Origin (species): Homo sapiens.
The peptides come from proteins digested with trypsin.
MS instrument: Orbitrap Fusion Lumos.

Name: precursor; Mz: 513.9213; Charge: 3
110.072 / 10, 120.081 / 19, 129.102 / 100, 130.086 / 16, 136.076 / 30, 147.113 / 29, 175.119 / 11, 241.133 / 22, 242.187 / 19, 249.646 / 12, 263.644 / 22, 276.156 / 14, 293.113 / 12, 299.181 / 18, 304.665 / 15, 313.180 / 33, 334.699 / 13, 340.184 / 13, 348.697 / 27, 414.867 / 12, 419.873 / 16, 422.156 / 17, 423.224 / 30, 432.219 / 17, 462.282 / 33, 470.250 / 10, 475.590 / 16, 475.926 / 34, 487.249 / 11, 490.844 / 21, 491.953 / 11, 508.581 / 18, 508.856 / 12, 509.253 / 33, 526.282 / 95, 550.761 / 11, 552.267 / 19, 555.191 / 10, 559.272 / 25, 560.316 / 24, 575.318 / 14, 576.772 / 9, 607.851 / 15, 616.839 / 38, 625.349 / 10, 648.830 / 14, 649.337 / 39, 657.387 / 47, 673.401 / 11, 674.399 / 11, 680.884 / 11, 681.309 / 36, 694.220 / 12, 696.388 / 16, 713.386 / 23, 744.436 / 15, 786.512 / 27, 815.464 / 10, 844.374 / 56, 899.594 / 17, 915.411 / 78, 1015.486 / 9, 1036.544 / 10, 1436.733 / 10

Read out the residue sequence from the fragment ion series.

With m/z 513.9213 and charge 3+, the precursor has a neutral mass of 1538.742 Da.

y ions: C-terminus first, starting mass water plus a proton (19.018):
y1 147.113: +128.095 = K
y2 276.156: +129.043 = E
y3 423.224: +147.068 = F
y4 552.267: +129.043 = E
y5 681.309: +129.042 = E
y6 844.374: +163.065 = Y
y7 915.411: +71.037 = A
Intact peptide (MH+) less the final y ion: 624.34 = an unread stretch

Start at 1.007 (a proton) and follow the b series from the N-terminus:
b2 242.187: +241.180 = possibly K + L/I (order not shown)
b4 526.282: +284.095 = possibly H + M(+15.99) (order not shown)
b5 625.349: +99.067 = V
b6 696.388: +71.039 = A

The steps fix <241.180><284.095>VAYEEFEK, where a mass stands for residues that they leave open.

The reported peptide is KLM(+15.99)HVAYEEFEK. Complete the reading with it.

KL weighs 241.179, for the gap of 241.180.
M(+15.99)H weighs 284.094, for the gap of 284.095.
Calculated mass 1538.744 Da; observed 1538.742 Da.

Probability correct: 99%
What each peak is:
110.072	H immonium
120.081	F immonium
129.102	y1-H2O+
130.086	y1-NH3+
136.076	Y immonium
147.113	y1+
242.187	b2+
263.644	b4++
276.156	y2+
293.113	int YE
304.665	b5-NH3++
313.180	b5++
340.184	b6-NH3++
348.697	b6++
422.156	int YEE
423.224	y3+
462.282	b4-CH4SO+
509.253	b4-NH3+
526.282	b4+
550.761	b9-NH3++
552.267	y4+
559.272	b9++
625.349	b5+
681.309	y5+
696.388	b6+
844.374	y6+
915.411	y7+
Probably mixed in: IKM(+15.99)LEYALKQER (3+, m/z 513.29): y1+ 175.119, y3+ 432.219, y4+ 560.316, y5+ 673.401, y6+ 744.436, y8+ 1036.544